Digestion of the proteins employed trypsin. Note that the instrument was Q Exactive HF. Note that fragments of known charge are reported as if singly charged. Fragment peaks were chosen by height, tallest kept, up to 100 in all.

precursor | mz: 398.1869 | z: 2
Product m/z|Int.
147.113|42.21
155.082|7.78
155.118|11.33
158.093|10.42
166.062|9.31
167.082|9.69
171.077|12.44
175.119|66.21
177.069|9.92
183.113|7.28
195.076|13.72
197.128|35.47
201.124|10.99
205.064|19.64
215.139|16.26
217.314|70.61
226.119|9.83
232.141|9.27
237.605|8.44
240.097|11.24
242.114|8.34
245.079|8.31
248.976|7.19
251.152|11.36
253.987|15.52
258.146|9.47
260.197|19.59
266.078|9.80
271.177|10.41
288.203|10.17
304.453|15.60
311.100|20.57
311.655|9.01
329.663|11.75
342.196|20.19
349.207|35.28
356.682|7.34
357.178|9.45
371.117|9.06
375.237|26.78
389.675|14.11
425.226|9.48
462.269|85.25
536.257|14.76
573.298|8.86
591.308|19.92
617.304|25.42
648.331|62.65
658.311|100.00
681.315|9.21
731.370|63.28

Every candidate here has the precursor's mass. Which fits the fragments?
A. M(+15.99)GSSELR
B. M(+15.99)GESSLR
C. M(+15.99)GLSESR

B, which is M(+15.99)GESSLR. Matching the b and y ions to the spectrum gives 5 for A, 7 for B and 4 for C.

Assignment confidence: firm, 99%
Ion assignments: 158.093 -> y1-NH3, 175.119 -> y1, 177.069 -> a2, 205.064 -> b2, 271.177 -> y2-NH3, 288.203 -> y2, 375.237 -> y3, 389.675 -> precursor-NH3++, 462.269 -> y4, 573.298 -> y5-H2O, 591.308 -> y5, 648.331 -> y6